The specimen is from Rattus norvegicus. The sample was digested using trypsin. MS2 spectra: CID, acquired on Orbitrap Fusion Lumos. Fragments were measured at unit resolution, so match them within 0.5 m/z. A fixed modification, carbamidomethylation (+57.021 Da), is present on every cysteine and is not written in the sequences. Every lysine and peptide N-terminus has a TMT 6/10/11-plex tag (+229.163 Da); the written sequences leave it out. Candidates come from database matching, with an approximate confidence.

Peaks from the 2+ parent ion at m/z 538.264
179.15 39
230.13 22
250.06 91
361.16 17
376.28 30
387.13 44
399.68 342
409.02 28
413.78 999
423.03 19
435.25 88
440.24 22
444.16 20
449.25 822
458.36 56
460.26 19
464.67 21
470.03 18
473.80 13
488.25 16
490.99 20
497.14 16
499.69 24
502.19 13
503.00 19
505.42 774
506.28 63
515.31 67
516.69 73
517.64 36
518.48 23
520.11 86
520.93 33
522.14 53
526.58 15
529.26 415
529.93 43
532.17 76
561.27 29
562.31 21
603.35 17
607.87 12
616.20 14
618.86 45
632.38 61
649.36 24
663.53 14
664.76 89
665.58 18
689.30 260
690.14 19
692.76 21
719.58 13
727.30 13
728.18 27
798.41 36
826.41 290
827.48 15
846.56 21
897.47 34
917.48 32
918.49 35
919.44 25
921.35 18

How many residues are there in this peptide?
It has 8 residues.

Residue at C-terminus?
Cysteine, symbol C.

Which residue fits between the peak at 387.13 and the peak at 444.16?
The match is glycine (G): gap 57.03, residue mass 57.02.

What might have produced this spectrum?
#1 MVTAGHAC	0.99

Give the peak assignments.
179.15 is y1, 250.06 is y2, 387.13 is y3, 413.78 is b6^2, 444.16 is y4, 449.25 is b7^2, 515.31 is y5, 529.26 is precursor-18^2, 561.27 is b3, 632.38 is b4, 689.30 is b5, 690.14 is b5 iso1, 798.41 is a6, 826.41 is b6, 827.48 is b6 iso1, 897.47 is b7